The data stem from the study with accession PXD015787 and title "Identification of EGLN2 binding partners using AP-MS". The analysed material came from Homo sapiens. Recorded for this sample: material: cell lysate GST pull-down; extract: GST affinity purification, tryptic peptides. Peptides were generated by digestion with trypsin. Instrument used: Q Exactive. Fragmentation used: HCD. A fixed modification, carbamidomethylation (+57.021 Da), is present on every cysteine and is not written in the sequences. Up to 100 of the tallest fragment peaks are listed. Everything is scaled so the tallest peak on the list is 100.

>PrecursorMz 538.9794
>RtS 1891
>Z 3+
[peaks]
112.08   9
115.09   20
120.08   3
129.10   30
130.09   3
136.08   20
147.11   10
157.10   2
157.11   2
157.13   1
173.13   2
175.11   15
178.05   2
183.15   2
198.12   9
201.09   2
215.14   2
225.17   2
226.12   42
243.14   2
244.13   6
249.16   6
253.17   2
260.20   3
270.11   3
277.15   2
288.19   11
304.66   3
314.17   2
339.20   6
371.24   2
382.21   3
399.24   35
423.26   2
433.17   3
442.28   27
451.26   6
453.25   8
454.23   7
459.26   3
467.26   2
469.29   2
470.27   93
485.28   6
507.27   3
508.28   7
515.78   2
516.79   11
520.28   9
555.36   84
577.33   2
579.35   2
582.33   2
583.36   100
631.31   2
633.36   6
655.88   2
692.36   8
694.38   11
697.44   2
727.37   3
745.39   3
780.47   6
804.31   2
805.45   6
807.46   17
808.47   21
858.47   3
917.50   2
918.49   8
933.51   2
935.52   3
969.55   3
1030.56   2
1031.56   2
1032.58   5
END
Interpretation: RIEAIPQIDK(+27.99)YLK
How sure: medium, 80%
Assignments: 129.10: y1-H2O | 130.09: y1-NH3 | 136.08: Imm-Y | 147.11: y1 | 198.12: int. PQ-CO | 201.09: int. EA | 215.14: int. IE-CO | 226.12: int. PQ | 243.14: int. IE | 249.16: int. YL-CO | 253.17: b2-NH3 | 260.20: y2 | 277.15: int. YL | 314.17: int. IEA | 339.20: int. IPQ | 371.24: a3 | 382.21: b3-NH3 | 399.24: b3 | 423.26: y3 | 442.28: a4 | 453.25: b4-NH3 | 454.23: int. PQID | 459.26: y7-H2O^2 | 470.27: b4 | 508.28: y8-NH3^2 | 516.79: y8^2 | 555.36: a5 | 579.35: y4 | 583.36: b5 | 694.38: y5 | 780.47: a7 | 807.46: y6 | 808.47: b7 | 917.50: y7-H2O | 918.49: y7-NH3 | 935.52: y7 | 1032.58: y8